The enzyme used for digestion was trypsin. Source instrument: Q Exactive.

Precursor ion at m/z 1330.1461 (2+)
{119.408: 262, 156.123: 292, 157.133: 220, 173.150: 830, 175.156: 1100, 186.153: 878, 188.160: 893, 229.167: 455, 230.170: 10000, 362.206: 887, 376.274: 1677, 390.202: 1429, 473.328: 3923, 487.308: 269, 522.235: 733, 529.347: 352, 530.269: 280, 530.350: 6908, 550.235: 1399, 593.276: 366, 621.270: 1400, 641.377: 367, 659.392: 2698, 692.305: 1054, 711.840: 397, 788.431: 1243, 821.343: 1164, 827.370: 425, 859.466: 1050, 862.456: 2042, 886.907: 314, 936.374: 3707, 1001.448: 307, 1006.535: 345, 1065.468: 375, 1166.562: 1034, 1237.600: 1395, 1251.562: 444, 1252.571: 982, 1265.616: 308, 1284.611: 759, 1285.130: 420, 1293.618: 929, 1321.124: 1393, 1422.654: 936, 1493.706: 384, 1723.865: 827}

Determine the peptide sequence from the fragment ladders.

A precursor at m/z 1330.1461 with charge 2+ means a neutral mass of 2658.278 Da.

Series: y; read from: C-terminus; start: water plus a proton (19.018):
y1 376.274: +357.256 = K(+229.16)
y2 473.328: +97.054 = P
y3 530.350: +57.022 = G
y4 659.392: +129.042 = E
y5 788.431: +129.039 = E
y6 859.466: +71.035 = A
y7 1006.535: +147.069 = F
y8 1166.562: +160.027 = C(+57.02)
y9 1237.600: +71.038 = A
MH+ minus the last y ion: 1421.68 = unidentified residues

Start at 1.007 (a proton) and follow the b series from the N-terminus:
b1 390.202: +389.195 = C(+57.02) with the terminal +229.16
b2 550.235: +160.033 = C(+57.02)
b3 621.270: +71.035 = A
b4 692.305: +71.035 = A
b5 821.343: +129.038 = E
b6 936.374: +115.031 = D
b7 1293.618: +357.244 = K(+229.16)
b8 1422.654: +129.036 = E
b9 1493.706: +71.052 = A

With a calculated mass of 2658.270 Da, (tmt)-C(cam)C(cam)AAEDK(tmt)EAC(cam)FAEEGPK(tmt) is the matched peptide.

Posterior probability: 99%
Assignments: 376.27 is y1+; 473.33 is y2+; 530.35 is y3+; 659.39 is y4+; 788.43 is y5+; 859.47 is y6+; 1006.54 is y7+; 1166.56 is y8+; 1237.60 is y9+; 862.46 is y11++; 390.20 is b1+; 550.24 is b2+; 621.27 is b3+; 692.31 is b4+; 821.34 is b5+; 936.37 is b6+; 1293.62 is b7+; 1422.65 is b8+; 711.84 is b8++; 1493.71 is b9+; 827.37 is b10++; 1065.47 is b14++; 641.38 is y4-H2O+; 362.21 is a1+; 522.24 is a2+; 593.28 is a3+; 1321.12 is precursor-H2O++; 487.31 is internal-K(tmt)E; 230.17 is whole tag